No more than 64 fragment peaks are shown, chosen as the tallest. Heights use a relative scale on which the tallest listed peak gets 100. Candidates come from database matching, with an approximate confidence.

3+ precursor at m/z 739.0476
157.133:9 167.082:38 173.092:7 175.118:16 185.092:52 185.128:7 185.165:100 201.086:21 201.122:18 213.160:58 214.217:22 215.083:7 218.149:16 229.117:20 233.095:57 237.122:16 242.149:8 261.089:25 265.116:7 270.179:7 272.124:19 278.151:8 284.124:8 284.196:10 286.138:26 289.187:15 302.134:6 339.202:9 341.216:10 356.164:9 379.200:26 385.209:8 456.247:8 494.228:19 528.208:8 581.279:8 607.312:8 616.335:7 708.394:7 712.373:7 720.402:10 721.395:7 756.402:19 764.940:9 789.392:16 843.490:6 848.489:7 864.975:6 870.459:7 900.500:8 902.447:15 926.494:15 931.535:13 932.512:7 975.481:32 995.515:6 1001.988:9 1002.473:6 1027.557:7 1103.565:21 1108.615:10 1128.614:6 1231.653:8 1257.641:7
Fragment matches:
a2 185.165
b2 213.160
y2 278.151
internal AET-H2O 284.124
b3 284.196
internal AET 302.134
y3 379.200
y4 494.228
y5 607.312
y12^2 712.373
y6 720.402
y7 848.489
y8 995.515
y17^2 1001.988
y9 1108.615
Peptide call: VLAETYDSDLIM(ox)KLIDTMK - 0.99
PTMs: oxidation on M12
Molecular formula: C97H163N21O33S2
Theoretical neutral mass: 2214.1164 Da
Precursor error: +2.1 ppm
Intensity explained: 29%
Backbone bonds with an ion: 11 of 18
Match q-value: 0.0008
Protein's organism: Dreissena polymorpha
Residues the ladder does not order: V1-L2, E4-D7, S8-L10, M18-K19

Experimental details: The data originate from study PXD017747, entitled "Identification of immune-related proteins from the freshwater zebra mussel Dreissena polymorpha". Origin (species): Dreissena polymorpha. Digestion of the proteins employed trypsin. Instrument used: Q Exactive HF.